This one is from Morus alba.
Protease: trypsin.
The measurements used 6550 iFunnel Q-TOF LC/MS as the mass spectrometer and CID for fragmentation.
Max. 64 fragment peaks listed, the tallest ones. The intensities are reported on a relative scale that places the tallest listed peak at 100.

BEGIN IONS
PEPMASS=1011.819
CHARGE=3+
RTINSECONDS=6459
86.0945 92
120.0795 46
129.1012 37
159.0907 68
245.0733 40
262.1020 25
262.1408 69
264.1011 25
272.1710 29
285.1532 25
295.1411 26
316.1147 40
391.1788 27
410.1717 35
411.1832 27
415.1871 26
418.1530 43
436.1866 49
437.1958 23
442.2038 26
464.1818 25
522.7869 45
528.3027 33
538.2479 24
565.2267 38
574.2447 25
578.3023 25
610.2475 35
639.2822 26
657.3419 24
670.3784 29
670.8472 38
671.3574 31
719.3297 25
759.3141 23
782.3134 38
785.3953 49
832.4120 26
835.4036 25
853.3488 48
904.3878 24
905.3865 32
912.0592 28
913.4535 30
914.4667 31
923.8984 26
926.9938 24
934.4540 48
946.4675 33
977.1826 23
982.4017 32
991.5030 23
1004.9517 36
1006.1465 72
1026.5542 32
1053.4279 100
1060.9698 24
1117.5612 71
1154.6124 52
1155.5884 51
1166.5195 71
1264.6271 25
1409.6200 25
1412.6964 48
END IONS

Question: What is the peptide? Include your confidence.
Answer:
- KIEDAIDGAIQWLDGNQLAEADEFEDK - 99%

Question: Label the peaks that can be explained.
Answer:
m/z 86.0945: imm(L/I)
m/z 120.0795: imm(F)
m/z 129.1012: y1-H2O
m/z 159.0907: imm(W)
m/z 245.0733: int ED
m/z 262.1408: y2
m/z 316.1147: int EDA
m/z 391.1788: y3
m/z 538.2479: y4
m/z 639.2822: y11-NH3 2+
m/z 670.3784: b6
m/z 670.8472: b12 2+
m/z 782.3134: y6
m/z 785.3953: b7
m/z 853.3488: y7
m/z 913.4535: b9
m/z 934.4540: b17 2+
m/z 982.4017: y8
m/z 1006.1465: precursor-NH3 3+
m/z 1026.5542: b10
m/z 1053.4279: y9
m/z 1060.9698: y18 2+
m/z 1117.5612: b21-H2O 2+
m/z 1154.6124: b11
m/z 1166.5195: y10

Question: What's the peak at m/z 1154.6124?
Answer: Peak at m/z 1154.6124, assigned b11: the first 11 residues (KIEDAIDGAIQ), charge 1+.

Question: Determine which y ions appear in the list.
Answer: y2, y3, y4, y6, y7, y8, y9, y10 and y18.

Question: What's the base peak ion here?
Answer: The peak at m/z 1053.4279 is assigned to y9, which represents the last 9 residues (AEADEFEDK), charge 1+.